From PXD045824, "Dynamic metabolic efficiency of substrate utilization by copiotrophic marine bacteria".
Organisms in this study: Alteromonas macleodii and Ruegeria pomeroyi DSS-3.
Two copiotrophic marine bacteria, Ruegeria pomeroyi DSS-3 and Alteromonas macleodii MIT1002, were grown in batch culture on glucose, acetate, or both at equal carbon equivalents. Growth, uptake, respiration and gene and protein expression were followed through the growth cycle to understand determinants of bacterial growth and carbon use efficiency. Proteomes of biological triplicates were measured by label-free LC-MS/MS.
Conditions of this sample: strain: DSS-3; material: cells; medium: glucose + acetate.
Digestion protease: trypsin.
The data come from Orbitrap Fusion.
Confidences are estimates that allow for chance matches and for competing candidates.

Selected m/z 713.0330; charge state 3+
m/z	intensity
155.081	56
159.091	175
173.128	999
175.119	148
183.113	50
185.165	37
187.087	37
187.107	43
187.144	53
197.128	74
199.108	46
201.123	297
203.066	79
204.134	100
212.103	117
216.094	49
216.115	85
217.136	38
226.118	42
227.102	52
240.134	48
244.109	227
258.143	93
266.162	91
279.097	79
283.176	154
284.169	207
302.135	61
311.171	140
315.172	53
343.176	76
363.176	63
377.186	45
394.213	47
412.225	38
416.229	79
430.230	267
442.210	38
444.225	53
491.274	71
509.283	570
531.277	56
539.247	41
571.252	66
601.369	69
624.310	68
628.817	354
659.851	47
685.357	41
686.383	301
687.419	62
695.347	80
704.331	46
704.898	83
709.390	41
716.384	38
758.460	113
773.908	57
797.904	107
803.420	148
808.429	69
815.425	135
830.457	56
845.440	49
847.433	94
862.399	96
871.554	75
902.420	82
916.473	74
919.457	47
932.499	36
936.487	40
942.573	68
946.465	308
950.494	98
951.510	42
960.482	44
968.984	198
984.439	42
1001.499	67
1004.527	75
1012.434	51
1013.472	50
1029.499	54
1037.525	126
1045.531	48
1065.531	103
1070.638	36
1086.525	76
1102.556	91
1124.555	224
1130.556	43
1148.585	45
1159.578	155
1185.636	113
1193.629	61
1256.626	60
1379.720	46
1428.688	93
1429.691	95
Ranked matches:
- TVGWVSQWKEQLADPQHK (prob. 99%)
Modifications: none
Intensity explained: 38%
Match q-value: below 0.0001
Source protein: Citrate synthase (gltA, Q5LRH1)
Protein's organism: Ruegeria pomeroyi
Neutral mass: 2136.077 Da
Residues whose order the peaks leave open: T1-V2, S6-Q7, H17-K18
Interpreted peaks:
m/z 159.091: immonium W
m/z 173.128: a2
m/z 183.113: b2-H2O
m/z 201.123: b2
m/z 240.134: b3-H2O
m/z 258.143: b3
m/z 266.162: y2-H2O
m/z 284.169: y2
m/z 343.176: VGW internal
m/z 363.176: PQH internal
m/z 412.225: y3
m/z 416.229: a4
m/z 444.225: b4
m/z 491.274: y4-H2O
m/z 509.283: y4
m/z 624.310: y5
m/z 695.347: y6
m/z 797.904: y13++
m/z 808.429: y7
m/z 847.433: y14++
m/z 919.457: y8-NH3
m/z 936.487: y8
m/z 960.482: y16-NH3++
m/z 968.984: y16++
m/z 1065.531: y9
m/z 1193.629: y10
m/z 1379.720: y11
Likely also present: SDVSSFSDAELLR (2+, m/z 713.35): y1 175.119, b2 203.066, b3 302.135, y5 601.369, y7 803.420, y8 950.494, y9 1037.525, y10 1124.555